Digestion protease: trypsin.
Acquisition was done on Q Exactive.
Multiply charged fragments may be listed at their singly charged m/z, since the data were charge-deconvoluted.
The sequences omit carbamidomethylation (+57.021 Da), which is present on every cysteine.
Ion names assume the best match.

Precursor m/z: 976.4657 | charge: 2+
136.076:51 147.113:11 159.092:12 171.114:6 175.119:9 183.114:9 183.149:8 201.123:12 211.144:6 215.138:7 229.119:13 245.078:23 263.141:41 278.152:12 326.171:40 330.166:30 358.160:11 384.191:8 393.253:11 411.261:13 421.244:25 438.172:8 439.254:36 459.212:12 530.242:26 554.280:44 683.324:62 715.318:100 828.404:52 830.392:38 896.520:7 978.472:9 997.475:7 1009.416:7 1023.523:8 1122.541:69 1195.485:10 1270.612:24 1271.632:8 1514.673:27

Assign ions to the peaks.
147.11 is y1 +K; 278.15 is y2 +M; 530.24 is y4 +HD; 715.32 is y7 +GGA; 828.40 is y8 +I; 1122.54 is y10 +FF; 326.17 is b3 +[-17.0265]-QLT; 439.25 is b4 +L; 554.28 is b5 +D; 683.32 is b6 +E; 830.39 is b7 +F; 421.24 is b4-H2O; 411.26 is a4; 171.11 is int(IG); 201.12 is int(LD-CO); 215.14 is int(LT); 229.12 is int(LD); 245.08 is int(DE); 330.17 is int(TLD); 358.16 is int(LDE); 459.21 is int(TLDE)

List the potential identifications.
[-17.0265]-QLTLDEFFFIGGAHDMK, 0.99